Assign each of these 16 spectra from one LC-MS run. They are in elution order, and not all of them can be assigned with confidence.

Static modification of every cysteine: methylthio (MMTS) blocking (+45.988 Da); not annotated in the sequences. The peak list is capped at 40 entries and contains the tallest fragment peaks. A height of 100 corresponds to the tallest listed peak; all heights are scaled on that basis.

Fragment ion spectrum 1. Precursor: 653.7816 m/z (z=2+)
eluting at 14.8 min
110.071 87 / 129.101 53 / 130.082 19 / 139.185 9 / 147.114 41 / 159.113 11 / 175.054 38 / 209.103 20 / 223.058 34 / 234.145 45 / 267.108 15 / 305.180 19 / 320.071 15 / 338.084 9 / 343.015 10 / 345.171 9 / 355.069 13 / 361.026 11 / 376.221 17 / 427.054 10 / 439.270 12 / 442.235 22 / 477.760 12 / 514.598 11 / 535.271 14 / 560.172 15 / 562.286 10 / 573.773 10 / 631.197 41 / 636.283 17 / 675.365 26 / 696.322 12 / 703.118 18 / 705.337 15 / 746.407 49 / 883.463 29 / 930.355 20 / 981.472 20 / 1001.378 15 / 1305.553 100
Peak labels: y1 at 147.114; y2 at 234.145; y3 at 305.180; y4 at 376.221; y6 at 562.286; y7 at 675.365; y8 at 746.407; y9 at 883.463; y9 2+ at 442.235; y10 2+ at 477.760; y11 2+ at 535.271; b6 at 631.197; b9 at 930.355; b10 at 1001.378; y1-H2O at 129.101; precursor at 1305.553; int AH at 209.103; immonium H at 110.071
Best candidate: CSDAHAIADAASK via the M+1 peak
Conf.: 99%
Competing matches: none
PTMs: only the fixed ones; Calculated monoisotopic mass: 1304.5489 Da; Cleavages seen: 10 of 12; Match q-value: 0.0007

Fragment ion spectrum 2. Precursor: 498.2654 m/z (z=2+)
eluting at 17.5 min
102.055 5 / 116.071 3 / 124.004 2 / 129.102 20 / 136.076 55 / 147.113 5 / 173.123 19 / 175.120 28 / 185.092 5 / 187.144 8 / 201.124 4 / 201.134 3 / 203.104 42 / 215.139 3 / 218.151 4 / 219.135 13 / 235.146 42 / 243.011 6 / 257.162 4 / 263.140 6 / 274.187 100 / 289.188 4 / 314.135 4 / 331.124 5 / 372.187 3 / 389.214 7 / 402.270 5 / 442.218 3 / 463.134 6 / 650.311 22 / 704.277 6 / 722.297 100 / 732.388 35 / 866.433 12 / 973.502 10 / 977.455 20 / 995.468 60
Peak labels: y1 at 147.113; y2 at 218.151; y3 at 289.188; y4 at 402.270; y8 at 732.388; b2 at 263.140; y1-H2O at 129.102; y2-NH3 at 201.124; a2 at 235.146; int SGAD at 331.124; immonium Y at 136.076
Best candidate: YVSGADLAAK via the M+1 peak
Conf.: 90%
Competing matches: none
PTMs: none; Calculated monoisotopic mass: 993.5131 Da; Cleavages seen: 5 of 9; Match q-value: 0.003

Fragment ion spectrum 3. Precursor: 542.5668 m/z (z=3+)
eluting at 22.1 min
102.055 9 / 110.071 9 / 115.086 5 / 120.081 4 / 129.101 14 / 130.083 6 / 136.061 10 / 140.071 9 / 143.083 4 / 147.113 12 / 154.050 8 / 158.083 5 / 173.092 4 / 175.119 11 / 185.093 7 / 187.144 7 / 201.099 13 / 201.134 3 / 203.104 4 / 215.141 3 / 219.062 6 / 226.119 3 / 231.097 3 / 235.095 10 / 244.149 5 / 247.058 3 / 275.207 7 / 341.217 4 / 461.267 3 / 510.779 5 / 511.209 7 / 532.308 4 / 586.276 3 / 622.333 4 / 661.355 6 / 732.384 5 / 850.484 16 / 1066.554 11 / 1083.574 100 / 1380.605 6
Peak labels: y1 at 147.113; y2 at 275.207; y4 at 461.267; y5 at 532.308; y6 at 661.355; y7 at 732.384; b2 at 231.097; y1-H2O at 129.101; a1 at 102.055; a2 at 203.104
Best candidate: ETPCSAEEAEAADKK via the M+1 peak
Conf.: 90%
Competing matches: none
PTMs: only the fixed ones; Calculated monoisotopic mass: 1623.6756 Da; Cleavages seen: 7 of 14; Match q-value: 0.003

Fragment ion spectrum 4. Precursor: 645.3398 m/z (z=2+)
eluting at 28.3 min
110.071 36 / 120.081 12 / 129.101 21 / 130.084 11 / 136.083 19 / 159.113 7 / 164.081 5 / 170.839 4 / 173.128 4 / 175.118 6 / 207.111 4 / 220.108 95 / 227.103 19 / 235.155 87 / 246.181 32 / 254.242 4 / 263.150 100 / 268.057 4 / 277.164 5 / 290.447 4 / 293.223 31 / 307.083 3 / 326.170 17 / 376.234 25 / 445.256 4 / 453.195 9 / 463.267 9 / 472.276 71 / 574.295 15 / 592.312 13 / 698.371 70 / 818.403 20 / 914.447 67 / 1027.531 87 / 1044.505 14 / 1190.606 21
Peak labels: y2 at 246.181; y4 at 472.276; y6 at 698.371; y8 at 914.447; y9 at 1027.531; b2 at 263.150; b3 at 376.234; b4 at 463.267; b5 at 592.312; b7 at 818.403; b9 at 1044.505; y1-H2O at 129.101; b4-H2O at 445.256; b5-H2O at 574.295; a2 at 235.155; int EP at 227.103; int PEV at 326.170; int EPEP at 453.195; immonium H at 110.071
Best candidate: (+26)-VHISEPEPEVK
Conf.: 80%
Competing matches: none

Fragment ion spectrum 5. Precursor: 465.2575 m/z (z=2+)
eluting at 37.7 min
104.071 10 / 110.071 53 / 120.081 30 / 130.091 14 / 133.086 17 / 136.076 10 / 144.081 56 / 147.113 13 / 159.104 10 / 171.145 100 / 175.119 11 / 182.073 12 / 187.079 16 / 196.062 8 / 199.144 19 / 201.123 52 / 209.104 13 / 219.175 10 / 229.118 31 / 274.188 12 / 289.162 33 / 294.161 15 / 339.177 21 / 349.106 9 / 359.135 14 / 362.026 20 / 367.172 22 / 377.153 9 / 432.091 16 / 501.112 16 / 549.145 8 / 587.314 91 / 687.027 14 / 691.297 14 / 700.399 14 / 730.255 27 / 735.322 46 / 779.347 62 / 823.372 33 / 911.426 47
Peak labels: y1 at 175.119; y2 at 274.188; y5 at 587.314; y5 2+ at 294.161; y6 at 700.399; b2 at 229.118; a2 at 201.123
Best candidate: DLLPSEVR via the M+1 peak
Conf.: 90%
Competing matches: none
PTMs: none; Calculated monoisotopic mass: 927.5025 Da; Cleavages seen: 4 of 7; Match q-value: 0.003

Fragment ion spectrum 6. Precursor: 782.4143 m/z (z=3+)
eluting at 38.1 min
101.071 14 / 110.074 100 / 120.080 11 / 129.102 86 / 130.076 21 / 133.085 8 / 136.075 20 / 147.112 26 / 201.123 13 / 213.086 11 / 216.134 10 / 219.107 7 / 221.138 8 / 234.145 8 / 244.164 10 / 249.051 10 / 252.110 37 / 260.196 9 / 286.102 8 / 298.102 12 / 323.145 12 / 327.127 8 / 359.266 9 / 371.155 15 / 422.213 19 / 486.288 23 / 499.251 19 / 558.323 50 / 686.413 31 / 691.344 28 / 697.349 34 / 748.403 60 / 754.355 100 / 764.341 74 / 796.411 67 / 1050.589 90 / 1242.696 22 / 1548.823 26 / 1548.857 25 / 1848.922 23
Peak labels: y1 at 147.112; y2 at 260.196; y3 at 359.266; y10 at 1050.589; y15 at 1548.823; b2 at 252.110; b3 at 323.145; b4 at 422.213; b6 at 697.349; b7 at 796.411; b18 at 1848.922; y1-H2O at 129.102; int PDAS at 371.155; int PDASK at 499.251; immonium Q at 101.071; immonium F at 120.080
Best candidate: HNAVFQVPDASKPEGTVAHVLK via the M+1 peak
Conf.: 90%
Competing matches: none
PTMs: none; Calculated monoisotopic mass: 2343.2335 Da; Cleavages seen: 10 of 21; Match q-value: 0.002

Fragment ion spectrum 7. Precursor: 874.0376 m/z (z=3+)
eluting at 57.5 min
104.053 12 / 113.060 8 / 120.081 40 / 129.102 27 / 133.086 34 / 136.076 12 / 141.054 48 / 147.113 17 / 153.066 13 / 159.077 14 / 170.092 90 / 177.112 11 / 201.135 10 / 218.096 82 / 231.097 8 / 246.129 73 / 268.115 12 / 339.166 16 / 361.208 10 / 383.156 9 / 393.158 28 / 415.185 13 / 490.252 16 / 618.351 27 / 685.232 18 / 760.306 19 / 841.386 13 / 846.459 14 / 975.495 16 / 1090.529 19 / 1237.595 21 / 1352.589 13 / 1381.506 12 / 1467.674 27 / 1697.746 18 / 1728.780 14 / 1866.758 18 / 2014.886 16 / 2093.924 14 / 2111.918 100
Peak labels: y1 at 147.113; y3 at 361.208; y4 at 490.252; y5 at 618.351; y7 at 846.459; y8 at 975.495; y9 at 1090.529; y10 at 1237.595; y14 at 1697.746; y17 at 2014.886; y18 at 2111.918; b3 at 393.158; y1-H2O at 129.102; y18-H2O at 2093.924; a2 at 218.096; int TE at 231.097; int PSTE at 415.185; immonium M at 104.053; immonium F at 120.081
Best candidate: NMFDPSTETEDDFDEDIKEDVK via the M+1 peak
Conf.: 99%
Competing matches: none
PTMs: none; Calculated monoisotopic mass: 2618.0854 Da; Cleavages seen: 12 of 21; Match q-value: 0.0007

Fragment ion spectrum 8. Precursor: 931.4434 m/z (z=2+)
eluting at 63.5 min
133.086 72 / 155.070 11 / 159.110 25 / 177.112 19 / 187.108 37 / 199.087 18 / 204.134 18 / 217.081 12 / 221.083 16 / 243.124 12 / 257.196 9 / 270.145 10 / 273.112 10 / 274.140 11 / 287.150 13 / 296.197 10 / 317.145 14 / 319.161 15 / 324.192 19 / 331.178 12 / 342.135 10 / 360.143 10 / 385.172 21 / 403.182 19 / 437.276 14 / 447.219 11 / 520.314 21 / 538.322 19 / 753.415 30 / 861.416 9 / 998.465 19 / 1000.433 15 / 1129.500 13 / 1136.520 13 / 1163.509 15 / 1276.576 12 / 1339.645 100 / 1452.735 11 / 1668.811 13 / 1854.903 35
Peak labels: y4 at 447.219; y9 at 1000.433; y10 at 1163.509; y11 at 1276.576; b3 at 360.143; b3-H2O at 342.135
Best candidate: ETELILYGGEFYN(deam)GQK
Conf.: 45%
Competing matches: none

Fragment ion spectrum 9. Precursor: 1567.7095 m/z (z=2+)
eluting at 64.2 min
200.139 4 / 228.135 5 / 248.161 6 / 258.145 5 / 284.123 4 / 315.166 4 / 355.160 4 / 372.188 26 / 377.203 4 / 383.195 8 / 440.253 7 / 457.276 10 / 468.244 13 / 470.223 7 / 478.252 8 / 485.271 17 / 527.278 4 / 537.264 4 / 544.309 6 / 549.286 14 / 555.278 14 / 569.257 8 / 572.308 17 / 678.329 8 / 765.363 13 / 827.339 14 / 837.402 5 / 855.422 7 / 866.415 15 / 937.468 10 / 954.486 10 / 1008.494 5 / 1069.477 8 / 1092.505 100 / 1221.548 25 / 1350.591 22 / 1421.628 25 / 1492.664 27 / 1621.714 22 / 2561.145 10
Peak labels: y2 at 248.161; y3 at 377.203; y4 at 478.252; y5 at 549.286; y6 at 678.329; y7 at 765.363; y8 at 866.415; y10 at 1092.505; y11 at 1221.548; y12 at 1350.591; y13 at 1421.628; y14 at 1492.664; y15 at 1621.714; y24 at 2561.145; b3 at 258.145; b4 at 372.188; b5 at 485.271; b6 at 572.308; b9 at 855.422; b10 at 954.486; b4-NH3 at 355.160; b5-NH3 at 468.244; b6-NH3 at 555.278; b10-NH3 at 937.468; b11-NH3 at 1008.494; a5 at 457.276; a6 at 544.309; int LN-CO at 200.139; int LN at 228.135; int PDA at 284.123; int NIS at 315.166; int PDAV at 383.195; int PDAVAD at 569.257
Best candidate: SGLNISPDAVADEEIEAAEEPETSEATETK via the M+2 peak
Conf.: 99%
Competing matches: none
PTMs: none; Calculated monoisotopic mass: 3131.4154 Da; Cleavages seen: 19 of 29; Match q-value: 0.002

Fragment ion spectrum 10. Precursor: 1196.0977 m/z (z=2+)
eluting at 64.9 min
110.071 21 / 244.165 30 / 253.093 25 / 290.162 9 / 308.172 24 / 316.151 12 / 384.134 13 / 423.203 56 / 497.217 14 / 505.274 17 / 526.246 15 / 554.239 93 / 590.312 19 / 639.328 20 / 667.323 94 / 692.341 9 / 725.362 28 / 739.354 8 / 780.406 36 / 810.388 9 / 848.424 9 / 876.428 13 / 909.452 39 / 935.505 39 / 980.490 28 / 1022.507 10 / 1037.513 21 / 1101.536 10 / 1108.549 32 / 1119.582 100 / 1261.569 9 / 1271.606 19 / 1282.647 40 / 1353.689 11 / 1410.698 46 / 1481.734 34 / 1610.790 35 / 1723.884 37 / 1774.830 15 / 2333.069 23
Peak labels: y2 at 244.165; y5 at 505.274; y7 at 725.362; y9 at 935.505; y11 at 1119.582; y12 at 1282.647; y13 at 1353.689; y14 at 1410.698; y15 at 1481.734; y16 at 1610.790; y17 at 1723.884; b3 at 308.172; b4 at 423.203; b5 at 554.239; b6 at 667.323; b7 at 780.406; b8 at 909.452; b9 at 980.490; b10 at 1037.513; b11 at 1108.549; b12 at 1271.606; y21-H2O 2+ at 1101.536; b3-H2O at 290.162; a5 at 526.246; a6 at 639.328; int HD at 253.093; int HDM at 384.134; int HDMI at 497.217; immonium H at 110.071
Best candidate: AVHDMIIEAGAYPSPLGYGGFPK via the M+1 peak
Conf.: 99%
Competing matches: none
PTMs: none; Calculated monoisotopic mass: 2389.1777 Da; Cleavages seen: 14 of 22; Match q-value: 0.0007

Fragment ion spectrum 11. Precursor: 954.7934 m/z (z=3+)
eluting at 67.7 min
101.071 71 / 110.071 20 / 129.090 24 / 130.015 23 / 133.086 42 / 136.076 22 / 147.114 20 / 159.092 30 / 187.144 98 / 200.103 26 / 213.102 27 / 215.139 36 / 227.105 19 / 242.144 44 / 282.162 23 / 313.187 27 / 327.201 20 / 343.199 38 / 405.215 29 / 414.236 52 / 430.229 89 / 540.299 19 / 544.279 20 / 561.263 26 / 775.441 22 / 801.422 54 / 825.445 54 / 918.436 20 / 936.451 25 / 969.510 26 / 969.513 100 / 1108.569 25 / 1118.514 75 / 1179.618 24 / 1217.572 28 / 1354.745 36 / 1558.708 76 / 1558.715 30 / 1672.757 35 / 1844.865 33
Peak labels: y1 at 147.114; y4 at 430.229; y7 at 801.422; y9 at 969.513; y10 at 1118.514; y11 at 1217.572; y14 at 1558.708; y15 at 1672.757; b2 at 215.139; b3 at 343.199; b4 at 414.236; a2 at 187.144; int QA at 200.103; int LQA at 313.187; int LQY at 405.215; immonium Q at 101.071; immonium Y at 136.076; immonium W at 159.092
Best candidate: TLQALQYIQENPDEVCPAGWKPGEK via the M+2 peak
Conf.: 85%
Competing matches: none
PTMs: only the fixed ones; Calculated monoisotopic mass: 2859.3572 Da; Cleavages seen: 11 of 24; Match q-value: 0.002

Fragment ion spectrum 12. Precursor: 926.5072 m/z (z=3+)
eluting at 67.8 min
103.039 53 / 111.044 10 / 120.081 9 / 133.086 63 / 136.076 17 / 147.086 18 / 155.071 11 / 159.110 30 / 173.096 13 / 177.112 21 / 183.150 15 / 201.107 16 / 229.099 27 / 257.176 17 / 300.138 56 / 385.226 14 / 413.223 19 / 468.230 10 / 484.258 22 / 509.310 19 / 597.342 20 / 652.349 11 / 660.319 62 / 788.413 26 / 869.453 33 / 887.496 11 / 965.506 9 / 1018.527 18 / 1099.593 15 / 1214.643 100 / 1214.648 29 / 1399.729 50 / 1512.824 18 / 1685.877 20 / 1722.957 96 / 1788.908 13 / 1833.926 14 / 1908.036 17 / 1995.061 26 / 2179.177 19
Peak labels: y6 at 660.319; y7 at 788.413; y8 at 887.496; y9 at 1018.527; y11 at 1214.643; y13 at 1399.729; y14 at 1512.824; y16 at 1722.957; y18 at 1908.036; y19 at 1995.061; y21 at 2179.177; y10-H2O at 1099.593; b5-H2O at 468.230; b7-H2O at 652.349; int PM-CO at 201.107; int PM at 229.099; int PMA at 300.138; int PMAI at 413.223; int PMAIA at 484.258; int PLLGQ at 509.310; int PMAIAL at 597.342
Best candidate: SVPMAIALSGQPLLGQPVMVKPSEAEK
Conf.: 90%
Competing matches: none
PTMs: none; Calculated monoisotopic mass: 2776.4867 Da; Error: +4.7 ppm; Cleavages seen: 11 of 26; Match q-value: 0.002; Termini: one end was not made by the enzyme

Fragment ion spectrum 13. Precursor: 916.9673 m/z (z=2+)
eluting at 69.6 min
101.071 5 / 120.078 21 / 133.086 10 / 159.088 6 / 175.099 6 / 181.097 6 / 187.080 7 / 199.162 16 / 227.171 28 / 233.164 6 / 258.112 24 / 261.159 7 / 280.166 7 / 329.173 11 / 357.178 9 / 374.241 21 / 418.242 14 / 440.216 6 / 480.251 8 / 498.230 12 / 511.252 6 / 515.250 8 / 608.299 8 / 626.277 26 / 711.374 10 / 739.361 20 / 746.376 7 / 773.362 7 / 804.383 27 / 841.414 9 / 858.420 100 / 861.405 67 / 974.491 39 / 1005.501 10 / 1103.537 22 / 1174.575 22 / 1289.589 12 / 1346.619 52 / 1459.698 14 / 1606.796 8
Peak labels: y4 at 418.242; y8 at 804.383; y9 at 861.405; y10 at 974.491; y11 at 1103.537; y12 at 1174.575; y13 at 1289.589; y14 at 1346.619; y15 at 1459.698; y16 at 1606.796; b3 at 374.241; y5-H2O at 515.250; int LF-CO at 233.164; int LF at 261.159; int LGDA at 357.178; immonium F at 120.078
Best candidate: LLFLGDAELGPSSDGVSR
Conf.: 90%
Competing matches: none
PTMs: none; Calculated monoisotopic mass: 1831.9316 Da; Error: -6.3 ppm; Cleavages seen: 10 of 17; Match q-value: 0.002; Termini: one end was not made by the enzyme

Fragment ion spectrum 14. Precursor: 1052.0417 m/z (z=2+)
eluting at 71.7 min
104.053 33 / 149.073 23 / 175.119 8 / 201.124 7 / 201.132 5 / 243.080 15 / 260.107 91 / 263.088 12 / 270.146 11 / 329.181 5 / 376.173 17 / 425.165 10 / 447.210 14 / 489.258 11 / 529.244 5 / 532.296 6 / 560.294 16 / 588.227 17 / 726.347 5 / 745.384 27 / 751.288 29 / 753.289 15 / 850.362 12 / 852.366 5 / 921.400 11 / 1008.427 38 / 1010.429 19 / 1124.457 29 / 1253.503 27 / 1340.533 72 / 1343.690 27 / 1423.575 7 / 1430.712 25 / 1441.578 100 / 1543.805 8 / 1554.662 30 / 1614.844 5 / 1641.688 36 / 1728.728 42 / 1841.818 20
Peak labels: y13 at 1343.690; y14 at 1430.712; y15 at 1543.805; y16 at 1614.844; b2 at 263.088; b3 at 376.173; b4 at 489.258; b5 at 560.294
Best candidate: CIILAISPANQDIATSDAIK
Conf.: 45%
Competing matches: CIILAISPANQDLATSDAIK - 45%
These differ only by I and L, which have the same mass.

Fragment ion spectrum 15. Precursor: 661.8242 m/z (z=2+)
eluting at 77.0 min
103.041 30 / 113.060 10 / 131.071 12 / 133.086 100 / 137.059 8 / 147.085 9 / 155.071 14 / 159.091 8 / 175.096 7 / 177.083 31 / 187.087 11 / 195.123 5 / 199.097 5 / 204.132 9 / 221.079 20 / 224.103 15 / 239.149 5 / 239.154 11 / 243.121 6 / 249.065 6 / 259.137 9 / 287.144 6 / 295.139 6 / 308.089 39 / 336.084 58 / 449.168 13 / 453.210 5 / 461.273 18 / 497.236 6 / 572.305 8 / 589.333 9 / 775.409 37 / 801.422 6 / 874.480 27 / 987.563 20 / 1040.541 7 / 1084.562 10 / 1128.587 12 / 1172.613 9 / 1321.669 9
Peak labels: y2 at 204.132; y5 at 461.273; y6 at 589.333; y7 at 775.409; y8 at 874.480; y9 at 987.563; b2 at 336.084; b3 at 449.168; y6-NH3 at 572.305; a2 at 308.089; immonium W at 159.091
Best candidate: CWLVWQGSIGK
Conf.: 99%
Competing matches: none
PTMs: only the fixed ones; Calculated monoisotopic mass: 1321.6311 Da; Error: +2.0 ppm; Cleavages seen: 6 of 10; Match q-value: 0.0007

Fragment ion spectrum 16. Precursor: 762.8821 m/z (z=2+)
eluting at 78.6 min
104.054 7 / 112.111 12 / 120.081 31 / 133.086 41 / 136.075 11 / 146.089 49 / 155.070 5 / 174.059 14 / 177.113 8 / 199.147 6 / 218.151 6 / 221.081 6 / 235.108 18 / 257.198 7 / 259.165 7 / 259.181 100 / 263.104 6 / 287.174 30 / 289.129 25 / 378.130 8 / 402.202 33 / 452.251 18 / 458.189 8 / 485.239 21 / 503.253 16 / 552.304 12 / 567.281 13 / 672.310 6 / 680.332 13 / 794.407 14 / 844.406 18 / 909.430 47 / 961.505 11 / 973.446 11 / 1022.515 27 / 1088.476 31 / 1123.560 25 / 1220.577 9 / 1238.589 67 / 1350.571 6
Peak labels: y2 at 218.151; y4 at 452.251; y5 at 567.281; y7 at 794.407; y8 at 909.430; y9 at 1022.515; y10 at 1123.560; y11 at 1238.589; b2 at 287.174; b3 at 402.202; b4 at 503.253; y11-H2O at 1220.577; b4-H2O at 485.239; a1 at 112.111; a2 at 259.181; int YA at 235.108; int FD at 263.104; int DNLD at 458.189; immonium F at 120.081; immonium Y at 136.075
Best candidate: (+26)-LFDTIDNLDYAAK
Conf.: 70%
Competing matches: none

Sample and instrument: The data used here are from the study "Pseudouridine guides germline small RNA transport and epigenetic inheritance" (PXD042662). The sample is from Arabidopsis thaliana. The study asks whether pseudouridine marks inherited germline small RNAs in Arabidopsis and mouse. This proteomics part immunoprecipitates GFP-tagged NHP2, a cofactor of the pseudouridine synthase DKC1, from Arabidopsis plants and compares it with control immunoprecipitations from wild-type Col-0 plants to find interacting proteins such as Argonautes. Sample details: extract: anti-GFP immunoprecipitation. Protease: trypsin. Instrument | Orbitrap Exploris 480.